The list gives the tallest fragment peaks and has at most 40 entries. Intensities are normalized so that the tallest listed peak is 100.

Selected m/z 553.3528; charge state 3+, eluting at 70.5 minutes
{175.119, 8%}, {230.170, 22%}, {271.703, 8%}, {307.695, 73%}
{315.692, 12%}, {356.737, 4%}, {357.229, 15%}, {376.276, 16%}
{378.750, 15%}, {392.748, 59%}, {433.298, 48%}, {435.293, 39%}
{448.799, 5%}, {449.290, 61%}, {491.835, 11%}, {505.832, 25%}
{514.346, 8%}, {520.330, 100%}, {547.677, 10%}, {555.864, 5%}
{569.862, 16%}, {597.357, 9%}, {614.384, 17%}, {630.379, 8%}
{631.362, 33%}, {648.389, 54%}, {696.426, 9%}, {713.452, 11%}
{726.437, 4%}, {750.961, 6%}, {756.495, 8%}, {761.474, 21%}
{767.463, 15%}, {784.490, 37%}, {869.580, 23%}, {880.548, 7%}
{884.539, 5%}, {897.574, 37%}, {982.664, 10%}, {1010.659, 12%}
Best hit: (+229.16)-RLDVALLQSGK(+229.16)
Probability: 99%
Modifications: a TMT 6/10/11-plex tag on the N-terminus and a TMT 6/10/11-plex tag on K11 | Molecular formula: C68[13C]8H134N18[15N]2O20 | Calculated mass: 1657.0292 Da | Precursor mass error: +4.4 ppm | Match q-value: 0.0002 | Protein's organism: Drosophila melanogaster | Measured neutral mass: 1657.037 Da | Stretches of unproven order: R1-D3
Fragment ions: 230.170 cleaved tag | 307.695 b_3++ | 315.692 y_4-H2O++ | 357.229 b_4++ | 376.276 y_1 | 392.748 b_5++ | 433.298 y_2 | 449.290 b_6++ | 505.832 b_7++ | 520.330 y_3 | 547.677 p-NH3+++ | 569.862 b_8++ | 597.357 b_3-NH3 | 614.384 b_3 | 630.379 y_4-H2O | 631.362 y_4-NH3 | 648.389 y_4 | 696.426 b_4-NH3 | 713.452 b_4 | 756.495 a_5 | 761.474 y_5 | 767.463 b_5-NH3 | 784.490 b_5 | 869.580 a_6 | 880.548 b_6-NH3 | 897.574 b_6 | 982.664 a_7 | 1010.659 b_7

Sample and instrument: The sample was obtained from Drosophila melanogaster. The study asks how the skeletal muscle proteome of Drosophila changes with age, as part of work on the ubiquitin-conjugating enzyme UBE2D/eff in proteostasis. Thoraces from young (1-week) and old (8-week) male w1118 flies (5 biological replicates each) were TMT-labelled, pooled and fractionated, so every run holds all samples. Recorded for this sample: run type: fraction series; strain: w1118; material: thorax (skeletal muscle), male; mixed conditions: age 1 week and 8 weeks; fraction: 9. Digestion: trypsin. For these measurements the instrument was Orbitrap Fusion and fragmentation was done by HCD.